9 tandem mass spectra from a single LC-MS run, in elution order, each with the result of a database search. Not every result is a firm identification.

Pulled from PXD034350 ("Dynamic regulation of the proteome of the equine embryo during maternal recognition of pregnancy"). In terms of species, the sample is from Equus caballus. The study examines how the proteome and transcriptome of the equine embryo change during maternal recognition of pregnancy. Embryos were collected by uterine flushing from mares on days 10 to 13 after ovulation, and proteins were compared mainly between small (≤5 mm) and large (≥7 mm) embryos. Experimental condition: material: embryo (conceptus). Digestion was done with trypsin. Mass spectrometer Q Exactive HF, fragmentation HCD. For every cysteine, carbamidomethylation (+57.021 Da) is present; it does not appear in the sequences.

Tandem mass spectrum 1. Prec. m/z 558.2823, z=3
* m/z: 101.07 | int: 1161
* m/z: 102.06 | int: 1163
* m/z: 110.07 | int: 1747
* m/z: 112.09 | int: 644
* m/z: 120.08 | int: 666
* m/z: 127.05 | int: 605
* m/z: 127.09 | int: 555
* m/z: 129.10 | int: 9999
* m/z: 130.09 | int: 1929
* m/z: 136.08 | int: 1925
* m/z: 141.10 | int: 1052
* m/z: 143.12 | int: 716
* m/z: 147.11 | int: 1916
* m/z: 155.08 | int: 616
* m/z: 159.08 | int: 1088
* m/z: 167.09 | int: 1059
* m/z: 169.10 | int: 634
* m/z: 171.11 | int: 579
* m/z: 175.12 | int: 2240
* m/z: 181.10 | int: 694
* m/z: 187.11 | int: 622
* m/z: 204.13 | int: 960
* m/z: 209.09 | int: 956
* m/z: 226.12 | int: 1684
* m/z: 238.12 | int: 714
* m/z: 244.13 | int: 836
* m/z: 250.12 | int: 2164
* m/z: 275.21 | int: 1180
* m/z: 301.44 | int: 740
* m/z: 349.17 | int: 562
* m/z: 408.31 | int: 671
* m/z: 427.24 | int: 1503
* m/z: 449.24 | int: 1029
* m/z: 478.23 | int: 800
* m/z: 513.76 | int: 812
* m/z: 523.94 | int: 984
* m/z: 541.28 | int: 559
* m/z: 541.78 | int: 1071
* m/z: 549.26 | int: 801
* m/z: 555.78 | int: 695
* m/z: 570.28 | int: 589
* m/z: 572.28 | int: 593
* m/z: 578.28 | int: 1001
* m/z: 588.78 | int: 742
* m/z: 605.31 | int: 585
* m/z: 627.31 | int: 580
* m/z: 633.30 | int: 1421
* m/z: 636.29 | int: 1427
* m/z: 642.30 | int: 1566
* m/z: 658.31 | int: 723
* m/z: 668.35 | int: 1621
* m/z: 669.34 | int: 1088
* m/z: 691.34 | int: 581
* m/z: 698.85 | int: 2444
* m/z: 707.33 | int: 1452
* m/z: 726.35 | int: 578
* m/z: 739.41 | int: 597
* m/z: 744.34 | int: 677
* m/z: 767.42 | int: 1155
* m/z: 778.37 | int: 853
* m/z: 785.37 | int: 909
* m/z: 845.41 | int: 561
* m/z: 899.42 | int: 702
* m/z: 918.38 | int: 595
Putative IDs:
1. SARPQAGVQAASAESSR	confident
Precursor error: -2.3 ppm; Bond coverage: 9 of 16; Protein match: Deoxynucleotidyltransferase terminal interacting protein 2 (DNTTIP2, F6XKI9); Position in protein: 6-22
Peak labels:
  101.07 immonium Q
  102.06 immonium E
  112.09 immonium R-NH3
  159.08 b2
  175.12 y1
  478.23 y4
  549.26 y5
  636.29 y6
  668.35 b7
  707.33 y7
  767.42 b8
  778.37 y8

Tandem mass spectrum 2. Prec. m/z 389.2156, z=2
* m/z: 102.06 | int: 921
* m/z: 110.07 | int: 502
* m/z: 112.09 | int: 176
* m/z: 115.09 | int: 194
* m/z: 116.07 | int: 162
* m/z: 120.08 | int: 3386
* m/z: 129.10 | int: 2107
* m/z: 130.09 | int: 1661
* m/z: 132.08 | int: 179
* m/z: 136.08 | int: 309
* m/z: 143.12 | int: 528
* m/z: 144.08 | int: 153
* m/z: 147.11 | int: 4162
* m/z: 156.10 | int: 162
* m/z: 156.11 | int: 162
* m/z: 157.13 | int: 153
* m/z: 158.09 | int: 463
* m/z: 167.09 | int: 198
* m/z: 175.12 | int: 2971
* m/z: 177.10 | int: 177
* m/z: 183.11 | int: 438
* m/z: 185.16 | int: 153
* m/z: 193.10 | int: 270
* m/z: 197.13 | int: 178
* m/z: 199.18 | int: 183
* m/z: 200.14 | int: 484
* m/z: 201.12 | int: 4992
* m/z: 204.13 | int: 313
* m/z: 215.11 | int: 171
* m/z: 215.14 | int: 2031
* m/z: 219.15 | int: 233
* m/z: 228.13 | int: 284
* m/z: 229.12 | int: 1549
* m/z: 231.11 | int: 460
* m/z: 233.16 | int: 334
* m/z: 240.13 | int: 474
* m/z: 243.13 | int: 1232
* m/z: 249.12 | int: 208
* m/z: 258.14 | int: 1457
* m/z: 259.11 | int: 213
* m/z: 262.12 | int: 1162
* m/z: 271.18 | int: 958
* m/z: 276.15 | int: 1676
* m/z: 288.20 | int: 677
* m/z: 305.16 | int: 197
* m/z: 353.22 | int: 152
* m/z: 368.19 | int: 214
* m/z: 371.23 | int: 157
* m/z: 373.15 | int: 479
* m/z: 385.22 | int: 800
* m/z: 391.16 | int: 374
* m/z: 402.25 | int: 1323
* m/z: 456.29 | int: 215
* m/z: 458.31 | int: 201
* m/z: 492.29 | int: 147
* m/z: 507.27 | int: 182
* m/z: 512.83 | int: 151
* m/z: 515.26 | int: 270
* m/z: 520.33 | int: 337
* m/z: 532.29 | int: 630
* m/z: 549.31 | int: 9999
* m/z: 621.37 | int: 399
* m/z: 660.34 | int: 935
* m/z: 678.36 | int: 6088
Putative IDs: no peptide assigned

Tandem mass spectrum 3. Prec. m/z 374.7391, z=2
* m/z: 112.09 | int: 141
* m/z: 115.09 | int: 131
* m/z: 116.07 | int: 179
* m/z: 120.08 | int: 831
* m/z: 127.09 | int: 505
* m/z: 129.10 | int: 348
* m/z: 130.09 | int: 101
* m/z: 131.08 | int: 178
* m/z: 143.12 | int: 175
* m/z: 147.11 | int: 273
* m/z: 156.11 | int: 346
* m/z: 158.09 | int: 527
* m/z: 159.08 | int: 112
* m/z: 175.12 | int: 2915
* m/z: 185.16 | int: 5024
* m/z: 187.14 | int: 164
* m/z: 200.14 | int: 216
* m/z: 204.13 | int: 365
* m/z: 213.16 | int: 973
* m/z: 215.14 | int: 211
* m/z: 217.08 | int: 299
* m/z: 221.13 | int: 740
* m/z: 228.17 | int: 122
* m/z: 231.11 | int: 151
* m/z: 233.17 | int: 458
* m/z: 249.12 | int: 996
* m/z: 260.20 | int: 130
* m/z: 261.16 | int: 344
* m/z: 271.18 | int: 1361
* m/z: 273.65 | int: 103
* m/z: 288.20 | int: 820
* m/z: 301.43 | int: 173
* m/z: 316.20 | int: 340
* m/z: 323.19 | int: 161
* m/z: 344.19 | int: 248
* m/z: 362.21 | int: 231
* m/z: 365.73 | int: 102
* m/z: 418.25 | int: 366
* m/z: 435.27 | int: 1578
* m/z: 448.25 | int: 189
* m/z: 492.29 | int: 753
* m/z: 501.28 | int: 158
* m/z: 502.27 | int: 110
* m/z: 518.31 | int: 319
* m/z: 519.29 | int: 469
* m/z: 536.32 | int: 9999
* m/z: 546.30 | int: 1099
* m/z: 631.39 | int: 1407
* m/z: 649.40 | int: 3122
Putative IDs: none found

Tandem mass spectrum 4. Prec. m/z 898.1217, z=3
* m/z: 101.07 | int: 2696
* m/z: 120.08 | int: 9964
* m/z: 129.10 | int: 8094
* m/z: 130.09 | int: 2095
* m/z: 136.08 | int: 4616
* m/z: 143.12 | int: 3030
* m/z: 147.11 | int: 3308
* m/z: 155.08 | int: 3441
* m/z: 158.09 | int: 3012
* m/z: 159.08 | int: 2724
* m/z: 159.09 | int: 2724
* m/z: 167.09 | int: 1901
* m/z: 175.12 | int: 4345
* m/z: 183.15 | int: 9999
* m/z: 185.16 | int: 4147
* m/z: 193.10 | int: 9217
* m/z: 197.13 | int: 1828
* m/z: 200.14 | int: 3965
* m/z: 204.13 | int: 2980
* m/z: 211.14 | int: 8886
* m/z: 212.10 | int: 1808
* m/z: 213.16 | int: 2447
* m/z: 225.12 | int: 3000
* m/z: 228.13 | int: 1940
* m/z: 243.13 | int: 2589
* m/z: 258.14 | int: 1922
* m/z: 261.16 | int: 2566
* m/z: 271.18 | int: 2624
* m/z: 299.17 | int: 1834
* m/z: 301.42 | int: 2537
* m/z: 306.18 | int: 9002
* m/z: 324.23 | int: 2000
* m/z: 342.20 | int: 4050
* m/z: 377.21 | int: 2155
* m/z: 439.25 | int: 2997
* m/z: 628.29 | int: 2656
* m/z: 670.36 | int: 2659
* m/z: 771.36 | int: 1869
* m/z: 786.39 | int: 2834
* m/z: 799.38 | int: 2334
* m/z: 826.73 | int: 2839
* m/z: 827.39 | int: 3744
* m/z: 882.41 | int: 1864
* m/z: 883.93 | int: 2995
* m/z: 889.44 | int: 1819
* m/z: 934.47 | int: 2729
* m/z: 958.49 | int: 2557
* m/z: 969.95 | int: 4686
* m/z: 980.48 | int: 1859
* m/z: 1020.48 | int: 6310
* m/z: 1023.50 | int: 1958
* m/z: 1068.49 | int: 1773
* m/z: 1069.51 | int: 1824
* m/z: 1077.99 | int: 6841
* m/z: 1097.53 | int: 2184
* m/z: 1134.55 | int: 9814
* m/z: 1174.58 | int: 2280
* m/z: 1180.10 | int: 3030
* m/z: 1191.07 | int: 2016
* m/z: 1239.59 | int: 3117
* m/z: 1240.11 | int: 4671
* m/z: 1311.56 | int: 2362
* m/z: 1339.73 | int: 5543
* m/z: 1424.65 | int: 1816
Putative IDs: no confident match

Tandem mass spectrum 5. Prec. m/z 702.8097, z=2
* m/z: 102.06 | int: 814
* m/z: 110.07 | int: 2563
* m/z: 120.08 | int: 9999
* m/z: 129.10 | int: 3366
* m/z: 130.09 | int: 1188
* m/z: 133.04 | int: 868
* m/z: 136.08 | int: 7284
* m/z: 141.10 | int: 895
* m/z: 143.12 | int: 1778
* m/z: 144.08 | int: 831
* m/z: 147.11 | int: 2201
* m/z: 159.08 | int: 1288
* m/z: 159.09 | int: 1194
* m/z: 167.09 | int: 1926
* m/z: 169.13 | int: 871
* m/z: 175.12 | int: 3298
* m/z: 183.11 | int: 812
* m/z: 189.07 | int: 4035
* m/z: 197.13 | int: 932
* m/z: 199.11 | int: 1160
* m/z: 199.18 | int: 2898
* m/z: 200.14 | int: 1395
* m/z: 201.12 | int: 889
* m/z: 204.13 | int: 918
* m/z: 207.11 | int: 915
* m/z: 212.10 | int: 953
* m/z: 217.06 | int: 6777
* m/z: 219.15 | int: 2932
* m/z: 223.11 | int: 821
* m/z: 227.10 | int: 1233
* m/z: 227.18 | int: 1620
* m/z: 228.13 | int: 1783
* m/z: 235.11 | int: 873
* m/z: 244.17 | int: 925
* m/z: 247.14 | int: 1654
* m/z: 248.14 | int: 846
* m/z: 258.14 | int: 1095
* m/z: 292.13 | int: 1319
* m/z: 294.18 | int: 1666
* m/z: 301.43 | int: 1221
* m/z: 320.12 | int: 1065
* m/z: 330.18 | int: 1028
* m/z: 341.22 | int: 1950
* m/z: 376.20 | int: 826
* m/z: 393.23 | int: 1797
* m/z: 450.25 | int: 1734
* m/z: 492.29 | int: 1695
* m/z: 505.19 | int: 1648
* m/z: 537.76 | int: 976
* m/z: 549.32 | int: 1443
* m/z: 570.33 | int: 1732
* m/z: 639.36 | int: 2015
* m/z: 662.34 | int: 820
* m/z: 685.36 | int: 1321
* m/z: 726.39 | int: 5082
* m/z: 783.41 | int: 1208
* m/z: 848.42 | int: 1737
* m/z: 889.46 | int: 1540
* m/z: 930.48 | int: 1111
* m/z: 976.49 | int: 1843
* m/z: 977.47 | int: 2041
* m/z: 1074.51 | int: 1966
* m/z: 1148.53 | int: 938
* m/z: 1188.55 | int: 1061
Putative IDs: unidentified

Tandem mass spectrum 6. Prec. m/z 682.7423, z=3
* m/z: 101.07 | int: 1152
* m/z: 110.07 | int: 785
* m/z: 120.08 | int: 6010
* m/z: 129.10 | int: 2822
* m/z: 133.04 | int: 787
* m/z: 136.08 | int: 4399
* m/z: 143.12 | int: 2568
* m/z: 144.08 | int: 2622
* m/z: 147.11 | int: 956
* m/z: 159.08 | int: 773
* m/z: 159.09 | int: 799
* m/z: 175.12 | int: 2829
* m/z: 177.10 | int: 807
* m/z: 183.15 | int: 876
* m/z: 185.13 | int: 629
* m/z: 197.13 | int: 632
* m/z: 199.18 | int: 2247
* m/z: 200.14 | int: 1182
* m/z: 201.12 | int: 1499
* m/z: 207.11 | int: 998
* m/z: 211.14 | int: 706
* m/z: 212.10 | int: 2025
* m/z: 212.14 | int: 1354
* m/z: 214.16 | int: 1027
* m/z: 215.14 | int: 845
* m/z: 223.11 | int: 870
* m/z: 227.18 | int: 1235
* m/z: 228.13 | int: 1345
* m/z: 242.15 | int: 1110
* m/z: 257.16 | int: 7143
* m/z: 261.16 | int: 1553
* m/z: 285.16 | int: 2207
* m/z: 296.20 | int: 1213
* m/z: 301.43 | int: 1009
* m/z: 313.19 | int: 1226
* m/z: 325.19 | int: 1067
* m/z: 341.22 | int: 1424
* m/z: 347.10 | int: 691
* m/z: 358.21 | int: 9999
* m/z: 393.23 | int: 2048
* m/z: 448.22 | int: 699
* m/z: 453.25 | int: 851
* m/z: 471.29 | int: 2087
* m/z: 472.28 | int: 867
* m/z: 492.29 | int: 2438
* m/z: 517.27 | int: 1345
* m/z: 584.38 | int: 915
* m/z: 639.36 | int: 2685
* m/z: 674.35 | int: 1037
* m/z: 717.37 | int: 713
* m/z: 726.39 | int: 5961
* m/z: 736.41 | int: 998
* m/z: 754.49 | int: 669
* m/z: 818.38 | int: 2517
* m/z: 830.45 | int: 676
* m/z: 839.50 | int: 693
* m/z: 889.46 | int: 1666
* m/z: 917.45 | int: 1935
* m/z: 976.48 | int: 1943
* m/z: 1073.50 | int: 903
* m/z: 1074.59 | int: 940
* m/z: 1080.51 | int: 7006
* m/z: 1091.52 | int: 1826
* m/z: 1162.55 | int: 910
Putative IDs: no confident match
Seems to contain ions of: LLNLDGTCADSYSFVFAR [z=3] - y1 175.12, b2 227.18, b3 341.22, y3 393.23, y4 492.29, y5 639.36, y6 726.39, y7 889.46, y8 976.48, b10 1073.50, y9 1091.52, y10 1162.55

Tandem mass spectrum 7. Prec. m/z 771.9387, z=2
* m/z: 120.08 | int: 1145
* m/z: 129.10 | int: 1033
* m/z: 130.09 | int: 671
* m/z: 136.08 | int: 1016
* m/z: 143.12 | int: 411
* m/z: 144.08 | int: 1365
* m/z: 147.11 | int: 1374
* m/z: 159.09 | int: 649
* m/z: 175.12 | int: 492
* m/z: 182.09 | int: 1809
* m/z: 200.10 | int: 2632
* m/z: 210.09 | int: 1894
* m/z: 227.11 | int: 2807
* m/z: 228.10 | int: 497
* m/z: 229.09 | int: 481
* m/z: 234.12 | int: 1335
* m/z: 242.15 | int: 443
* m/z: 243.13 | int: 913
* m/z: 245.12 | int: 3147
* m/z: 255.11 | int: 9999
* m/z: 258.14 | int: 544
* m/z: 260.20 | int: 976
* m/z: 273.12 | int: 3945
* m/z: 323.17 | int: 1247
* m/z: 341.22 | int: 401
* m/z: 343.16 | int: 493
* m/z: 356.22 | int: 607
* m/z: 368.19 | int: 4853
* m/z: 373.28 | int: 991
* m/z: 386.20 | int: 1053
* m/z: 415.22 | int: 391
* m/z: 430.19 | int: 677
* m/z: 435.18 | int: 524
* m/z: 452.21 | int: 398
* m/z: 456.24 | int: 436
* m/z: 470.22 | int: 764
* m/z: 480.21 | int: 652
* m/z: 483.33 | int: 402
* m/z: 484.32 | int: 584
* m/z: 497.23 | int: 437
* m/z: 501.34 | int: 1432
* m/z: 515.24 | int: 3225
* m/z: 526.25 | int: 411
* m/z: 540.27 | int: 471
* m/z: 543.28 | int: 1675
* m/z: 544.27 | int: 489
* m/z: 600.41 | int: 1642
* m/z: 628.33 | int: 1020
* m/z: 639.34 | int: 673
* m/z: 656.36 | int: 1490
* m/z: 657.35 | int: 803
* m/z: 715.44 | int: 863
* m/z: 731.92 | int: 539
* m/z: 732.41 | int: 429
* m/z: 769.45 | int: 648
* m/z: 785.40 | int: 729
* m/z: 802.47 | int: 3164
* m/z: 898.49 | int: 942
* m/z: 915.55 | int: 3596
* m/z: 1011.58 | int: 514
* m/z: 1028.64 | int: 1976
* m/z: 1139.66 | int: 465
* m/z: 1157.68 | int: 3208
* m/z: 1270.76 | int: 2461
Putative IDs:
1. KEEQIIQVWNKK	possible
Peak labels:
  129.10 y1-H2O
  130.09 y1-NH3
  147.11 y1
  159.09 immonium W
  258.14 b2
  497.23 b4-H2O
  515.24 b4
  628.33 b5
  802.47 y6
  915.55 y7
  1028.64 y8
  1139.66 y9-NH3

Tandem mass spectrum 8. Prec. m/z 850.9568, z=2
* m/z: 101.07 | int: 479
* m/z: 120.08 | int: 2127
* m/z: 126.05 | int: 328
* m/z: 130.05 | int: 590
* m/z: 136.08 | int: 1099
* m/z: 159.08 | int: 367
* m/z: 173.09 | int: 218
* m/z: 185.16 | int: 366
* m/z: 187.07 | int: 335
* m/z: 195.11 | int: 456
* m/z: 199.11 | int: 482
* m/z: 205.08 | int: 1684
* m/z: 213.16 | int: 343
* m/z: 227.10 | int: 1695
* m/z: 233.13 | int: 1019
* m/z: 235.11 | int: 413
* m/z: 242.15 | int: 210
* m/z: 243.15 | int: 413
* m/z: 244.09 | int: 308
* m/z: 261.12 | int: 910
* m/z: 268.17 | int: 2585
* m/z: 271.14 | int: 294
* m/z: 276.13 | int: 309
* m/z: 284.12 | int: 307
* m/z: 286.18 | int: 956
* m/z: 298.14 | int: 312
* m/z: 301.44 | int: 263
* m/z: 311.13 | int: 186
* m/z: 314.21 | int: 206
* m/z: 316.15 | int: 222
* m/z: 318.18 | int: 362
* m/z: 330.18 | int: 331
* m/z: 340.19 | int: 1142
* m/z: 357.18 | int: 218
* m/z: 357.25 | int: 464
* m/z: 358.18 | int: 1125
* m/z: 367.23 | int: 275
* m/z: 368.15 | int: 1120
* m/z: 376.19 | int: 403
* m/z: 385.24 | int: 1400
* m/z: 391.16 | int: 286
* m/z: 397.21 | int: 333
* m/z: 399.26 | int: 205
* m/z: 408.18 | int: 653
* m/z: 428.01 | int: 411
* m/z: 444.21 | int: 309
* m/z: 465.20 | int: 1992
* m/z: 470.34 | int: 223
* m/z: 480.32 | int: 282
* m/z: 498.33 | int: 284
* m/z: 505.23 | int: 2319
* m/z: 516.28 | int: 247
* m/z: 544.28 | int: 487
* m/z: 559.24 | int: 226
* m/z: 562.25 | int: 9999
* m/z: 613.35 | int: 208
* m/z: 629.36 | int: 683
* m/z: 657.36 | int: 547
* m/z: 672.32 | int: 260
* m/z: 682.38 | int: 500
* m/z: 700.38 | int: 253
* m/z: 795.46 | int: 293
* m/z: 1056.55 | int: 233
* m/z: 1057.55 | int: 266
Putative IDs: unidentified

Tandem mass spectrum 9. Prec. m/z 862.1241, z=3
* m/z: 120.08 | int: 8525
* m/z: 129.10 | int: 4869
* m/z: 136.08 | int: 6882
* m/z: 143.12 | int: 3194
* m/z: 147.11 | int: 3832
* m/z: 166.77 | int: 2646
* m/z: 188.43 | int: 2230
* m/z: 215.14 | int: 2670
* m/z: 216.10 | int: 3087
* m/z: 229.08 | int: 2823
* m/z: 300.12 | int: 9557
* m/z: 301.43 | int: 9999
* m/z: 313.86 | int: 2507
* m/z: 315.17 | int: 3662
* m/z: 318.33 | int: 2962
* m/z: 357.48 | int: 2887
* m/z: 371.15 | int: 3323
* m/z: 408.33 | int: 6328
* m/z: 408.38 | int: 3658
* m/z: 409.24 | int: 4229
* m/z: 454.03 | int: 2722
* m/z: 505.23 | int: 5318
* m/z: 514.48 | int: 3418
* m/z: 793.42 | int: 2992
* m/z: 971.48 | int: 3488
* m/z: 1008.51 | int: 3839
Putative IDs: unknown